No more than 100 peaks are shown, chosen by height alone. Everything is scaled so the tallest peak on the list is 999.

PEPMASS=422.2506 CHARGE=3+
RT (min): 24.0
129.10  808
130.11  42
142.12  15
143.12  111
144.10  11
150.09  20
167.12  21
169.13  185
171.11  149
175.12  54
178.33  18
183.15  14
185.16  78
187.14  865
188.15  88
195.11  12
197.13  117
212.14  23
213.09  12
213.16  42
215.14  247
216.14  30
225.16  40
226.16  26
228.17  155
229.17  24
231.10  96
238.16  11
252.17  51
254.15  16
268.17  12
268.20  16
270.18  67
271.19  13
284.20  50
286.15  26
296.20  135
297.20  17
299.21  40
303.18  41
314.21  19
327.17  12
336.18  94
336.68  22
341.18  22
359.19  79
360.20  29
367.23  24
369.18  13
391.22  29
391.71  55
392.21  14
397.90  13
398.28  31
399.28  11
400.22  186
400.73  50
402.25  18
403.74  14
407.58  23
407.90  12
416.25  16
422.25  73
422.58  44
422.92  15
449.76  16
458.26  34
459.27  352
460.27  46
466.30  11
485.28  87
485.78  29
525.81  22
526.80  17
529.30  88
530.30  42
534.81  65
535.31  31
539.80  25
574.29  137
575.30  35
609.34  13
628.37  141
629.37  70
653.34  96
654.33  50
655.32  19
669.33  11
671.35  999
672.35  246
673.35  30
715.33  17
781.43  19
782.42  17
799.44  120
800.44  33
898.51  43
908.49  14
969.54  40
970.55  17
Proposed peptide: T(-18.01)LVAVKPDGVQR (prob. 0.75)
Assigned peaks: 175.12 [y1], 303.18 [y2], 402.25 [y3], 459.27 [y4], 574.29 [y5], 671.35 [y6], 336.18 [y6^2], 799.44 [y7], 400.22 [y7^2], 898.51 [y8], 449.76 [y8^2], 969.54 [y9], 485.28 [y9^2], 534.81 [y10^2], 197.13 [b2], 296.20 [b3], 367.23 [b4], 466.30 [b5], 403.74 [b8^2], 286.15 [y2-17], 653.34 [y6-18], 327.17 [y6-18^2], 781.43 [y7-18], 782.42 [y7-17], 391.22 [y7-18^2], 391.71 [y7-17^2], 525.81 [y10-18^2], 169.13 [a2], 268.20 [a3], 416.25 [prec-18^3], 422.25 [prec^3], 143.12 [int VA-28], 171.11 [int VA], 185.16 [int LV-28], 213.09 [int PD], 213.16 [int LV], 226.16 [int KP], 228.17 [int VK], 270.18 [int VAV], 284.20 [int LVA], 299.21 [int AVK], 341.18 [int KPD], 369.18 [int PDGV], 398.28 [int VAVK], 229.17 [int VK+i], 271.19 [int VAV+i], 297.20 [b3+i], 336.68 [y6^2+i], 392.21 [y7-17^2+i], 399.28 [int VAVK+i], 400.73 [y7^2+i], 422.58 [prec^3+i], 422.92 [prec^3+2i], 460.27 [y4+i], 485.78 [y9^2+i], 535.31 [y10^2+i], 575.30 [y5+i], 672.35 [y6+i], 673.35 [y6+2i], 800.44 [y7+i], 970.55 [y9+i]

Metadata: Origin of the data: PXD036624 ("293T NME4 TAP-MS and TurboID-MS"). The material is from Homo sapiens. Recorded for this sample: strain: HEK293T; material: cells; treatment: bait: NME4. Cleavage enzyme: trypsin. Fragmentation by HCD; spectra measured on Q Exactive HF.